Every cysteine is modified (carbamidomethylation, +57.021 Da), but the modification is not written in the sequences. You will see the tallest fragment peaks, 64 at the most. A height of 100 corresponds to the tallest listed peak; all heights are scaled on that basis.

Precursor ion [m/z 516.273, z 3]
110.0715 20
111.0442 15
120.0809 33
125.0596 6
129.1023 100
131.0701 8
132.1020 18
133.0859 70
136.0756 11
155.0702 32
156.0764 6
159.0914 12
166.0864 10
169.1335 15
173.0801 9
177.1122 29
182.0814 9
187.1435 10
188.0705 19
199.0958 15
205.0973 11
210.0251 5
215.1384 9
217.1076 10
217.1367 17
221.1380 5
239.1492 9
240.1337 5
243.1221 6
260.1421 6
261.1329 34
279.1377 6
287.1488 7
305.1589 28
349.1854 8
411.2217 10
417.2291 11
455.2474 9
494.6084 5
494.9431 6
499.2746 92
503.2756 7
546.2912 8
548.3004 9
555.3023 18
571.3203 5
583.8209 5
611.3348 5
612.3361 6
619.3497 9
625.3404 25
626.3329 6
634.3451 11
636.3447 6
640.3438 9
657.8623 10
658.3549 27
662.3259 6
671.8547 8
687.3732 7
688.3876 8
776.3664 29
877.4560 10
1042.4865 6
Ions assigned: 205.10 y_1+ +W, 662.33 y_5+, 776.37 y_6+ +N, 215.14 b_2+ +TL, 571.32 b_5+ +RAE, 658.35 b_6+ +S, 636.34 b_11++, 671.85 b_12++ +A, 640.34 b_6-H2O+, 187.14 a_2+, 159.09 Imm-W
First choice: TLRAESINERTAW
Estimated confidence: highly likely, 90%
Elemental formula: C66H107N21O22 | Calculated monoisotopic mass: 1545.7900 Da | Intensity explained: 13% | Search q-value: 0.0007 | Source protein: Intersectin-1 (ITSN1, Q15811) | Precursor neutral mass: 1545.797 Da

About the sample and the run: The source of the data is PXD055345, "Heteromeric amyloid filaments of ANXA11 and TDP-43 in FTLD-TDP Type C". The sample was sourced from Homo sapiens. The sample: material: prefrontal cortex, sarkosyl-insoluble filament extract; clinical group: FTLD-TDP type C; extract: sarkosyl-insoluble, chymotrypsin digest; fraction: 3. The digesting enzyme was chymotrypsin. Fragment spectra were generated by HCD and measured on Q Exactive Plus.